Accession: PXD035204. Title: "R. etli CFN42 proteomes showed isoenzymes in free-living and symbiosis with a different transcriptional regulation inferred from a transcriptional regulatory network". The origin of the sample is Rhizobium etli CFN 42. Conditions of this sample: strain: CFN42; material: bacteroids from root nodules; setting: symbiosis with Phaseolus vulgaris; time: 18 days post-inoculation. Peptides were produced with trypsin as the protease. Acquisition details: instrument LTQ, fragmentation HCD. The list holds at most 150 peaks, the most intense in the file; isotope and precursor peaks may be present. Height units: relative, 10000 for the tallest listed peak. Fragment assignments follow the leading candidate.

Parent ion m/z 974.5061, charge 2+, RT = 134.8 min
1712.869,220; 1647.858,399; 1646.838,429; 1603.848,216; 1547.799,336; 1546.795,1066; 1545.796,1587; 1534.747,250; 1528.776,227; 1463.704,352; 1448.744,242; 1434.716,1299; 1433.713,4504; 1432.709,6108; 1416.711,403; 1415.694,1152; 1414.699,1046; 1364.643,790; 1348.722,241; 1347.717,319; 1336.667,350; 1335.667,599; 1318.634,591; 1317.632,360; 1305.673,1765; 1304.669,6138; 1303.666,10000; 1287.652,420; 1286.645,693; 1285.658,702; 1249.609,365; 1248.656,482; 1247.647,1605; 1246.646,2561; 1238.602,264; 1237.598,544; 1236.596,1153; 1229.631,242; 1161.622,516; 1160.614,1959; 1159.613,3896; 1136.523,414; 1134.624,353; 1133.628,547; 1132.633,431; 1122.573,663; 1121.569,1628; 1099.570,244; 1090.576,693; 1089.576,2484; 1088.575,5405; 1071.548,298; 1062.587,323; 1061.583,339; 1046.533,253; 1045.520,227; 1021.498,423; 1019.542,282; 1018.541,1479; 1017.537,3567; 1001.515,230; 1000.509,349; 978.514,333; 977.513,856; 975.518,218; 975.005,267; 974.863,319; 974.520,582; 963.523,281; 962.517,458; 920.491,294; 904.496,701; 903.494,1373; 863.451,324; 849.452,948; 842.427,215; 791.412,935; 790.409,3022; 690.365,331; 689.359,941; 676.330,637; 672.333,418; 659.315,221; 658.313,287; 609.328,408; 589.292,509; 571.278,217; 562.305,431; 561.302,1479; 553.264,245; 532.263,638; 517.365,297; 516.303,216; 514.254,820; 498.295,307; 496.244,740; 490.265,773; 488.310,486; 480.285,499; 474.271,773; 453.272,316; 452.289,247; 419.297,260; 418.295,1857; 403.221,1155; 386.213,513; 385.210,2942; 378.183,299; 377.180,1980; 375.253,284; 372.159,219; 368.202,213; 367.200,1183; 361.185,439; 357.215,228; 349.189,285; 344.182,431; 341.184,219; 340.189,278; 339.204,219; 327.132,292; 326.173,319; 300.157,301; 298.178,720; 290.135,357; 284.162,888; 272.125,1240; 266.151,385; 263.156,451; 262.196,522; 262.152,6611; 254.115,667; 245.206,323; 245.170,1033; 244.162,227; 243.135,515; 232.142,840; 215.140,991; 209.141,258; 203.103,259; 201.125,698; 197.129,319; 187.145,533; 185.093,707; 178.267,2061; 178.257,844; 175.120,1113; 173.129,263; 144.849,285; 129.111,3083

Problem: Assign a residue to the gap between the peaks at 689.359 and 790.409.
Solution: Observed 101.050, residue mass 101.048, matched to threonine (T).

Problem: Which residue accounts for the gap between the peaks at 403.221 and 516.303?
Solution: Difference 113.082, in line with leucine or isoleucine (L/I) (residue mass 113.084).

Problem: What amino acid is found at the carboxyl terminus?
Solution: Arginine, written R.

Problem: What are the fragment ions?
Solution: 1303.666 y13 | 262.152 y2 | 1304.669 y13+i | 1432.709 y14 | 1088.575 y10 | 1433.713 y14+i | 1159.613 y11 | 1017.537 y9 | 790.409 y7 | 385.210 b4-H2O | 1246.646 y12 | 1089.576 y10+i | 377.180 y3 | 1160.614 y11+i | 1305.673 y13+2i | 1247.647 y12+i | 1545.796 y15 | 561.302 y5 | 1018.541 y9+i | 903.494 y8 | 1434.716 y14+2i | 272.125 STT-H2O internal | 403.221 b4 | 1415.694 y14-NH3 | 175.120 y1 | 1546.795 y15+i | 1414.699 y14-H2O | 215.140 TL internal | 689.359 y6 | 791.412 y7+i | 284.162 b3-H2O | 490.265 y4 | 185.093 TT-H2O internal | 1285.658 y13-H2O | 904.496 y8+i | 201.125 b2 | 1090.576 y10+2i | 1286.645 y13-NH3 | 187.145 TL-CO internal | 1161.622 y11+2i | 243.135 LE internal | 386.213 b4-H2O+i | 488.310 a5 | 1248.656 y12+2i | 263.156 y2+i | 344.182 TLE internal | 562.305 y5+i | 1646.838 y16 | 1287.652 y13-NH3+i | 672.333 y6-NH3 | 290.135 STT internal | 1000.509 y9-NH3 | 1547.799 y15+2i | 690.365 y6+i | 197.129 TL-H2O internal | 326.173 TLE-H2O internal | 498.295 b5-H2O | 300.157 LEG internal | 378.183 y3+i | 1071.548 y10-NH3 | 1019.542 y9+2i | 173.129 a2 | 203.103 TT internal | 1001.515 y9-NH3+i | 1528.776 y15-NH3 | 1045.520 b11 | 516.303 b5 | 842.427 b9-H2O

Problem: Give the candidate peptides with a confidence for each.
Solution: ISTTLEGSAANLTQAIDSR
P(correct): 0.99

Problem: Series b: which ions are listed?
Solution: b2, b4, b5 and b11.